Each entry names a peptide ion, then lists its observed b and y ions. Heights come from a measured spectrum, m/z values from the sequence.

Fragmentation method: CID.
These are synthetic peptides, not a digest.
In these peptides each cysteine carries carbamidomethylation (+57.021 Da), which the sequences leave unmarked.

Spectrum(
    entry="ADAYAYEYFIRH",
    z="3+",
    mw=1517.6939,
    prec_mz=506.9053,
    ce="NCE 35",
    m_z=[187.071, 258.108, 421.172, 492.209, 514.253, 549.772, 631.304, 666.822, 724.336, 735.394],
    ab=[60, 30, 20, 20, 40, 380, 190, 1000, 80, 10],
    assignment=["b2", "b3", "b4", "b5", "y7²⁺", "y8²⁺", "y9²⁺", "y10²⁺", "y11²⁺", "y5"]
)

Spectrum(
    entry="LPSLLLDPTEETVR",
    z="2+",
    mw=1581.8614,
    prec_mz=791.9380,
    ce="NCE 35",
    m_z=[274.187, 298.176, 375.235, 411.260, 416.214, 473.727, 504.278, 524.344, 530.269, 586.812, 633.320, 637.428, 643.354, 686.870, 734.368, 735.396, 752.455, 831.421, 849.508, 946.448, 950.556, 1059.532, 1079.598, 1172.616, 1208.641, 1285.700, 1309.689, 1372.732, 1408.757],
    ab=[30, 110, 30, 160, 20, 20, 100, 250, 40, 50, 40, 230, 70, 30, 160, 280, 550, 1000, 10, 960, 30, 720, 70, 280, 60, 80, 10, 120, 50],
    assignment=["y2", "b3", "y3", "b4", "y7²⁺", "y8²⁺", "y4", "b5", "y9²⁺", "y10²⁺", "y5", "b6", "y11²⁺", "y12²⁺", "y6", "y13²⁺", "b7", "y7", "b8", "y8", "b9", "y9", "b10", "y10", "b11", "y11", "b12", "y12", "b13"]
)

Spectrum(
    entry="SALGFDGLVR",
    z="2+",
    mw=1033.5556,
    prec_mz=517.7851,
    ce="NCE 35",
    m_z=[159.076, 175.119, 272.160, 274.187, 329.182, 353.698, 382.208, 387.271, 438.751, 444.293, 474.269, 476.250, 559.320, 591.277, 648.299, 706.388, 761.383, 763.410, 860.451, 876.494],
    ab=[40, 80, 130, 120, 80, 20, 10, 80, 1000, 140, 60, 130, 300, 70, 20, 270, 50, 750, 60, 210],
    assignment=["b2", "y1", "b3", "y2", "b4", "y6²⁺", "y7²⁺", "y3", "y8²⁺", "y4", "y9²⁺", "b5", "y5", "b6", "b7", "y6", "b8", "y7", "b9", "y8"]
)

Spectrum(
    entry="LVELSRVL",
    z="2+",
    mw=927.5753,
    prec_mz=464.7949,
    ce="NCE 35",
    m_z=[213.160, 231.170, 237.655, 342.202, 349.713, 358.719, 387.271, 399.248, 408.253, 455.286, 474.303, 542.318, 587.388, 698.420, 716.430, 797.488, 815.499],
    ab=[460, 60, 30, 190, 180, 110, 270, 530, 180, 900, 280, 60, 240, 100, 1000, 310, 40],
    assignment=["b2", "y2", "y4²⁺", "b3", "b6²⁺", "y6²⁺", "y3", "b7²⁺", "y7²⁺", "b4", "y4", "b5", "y5", "b6", "y6", "b7", "y7"]
)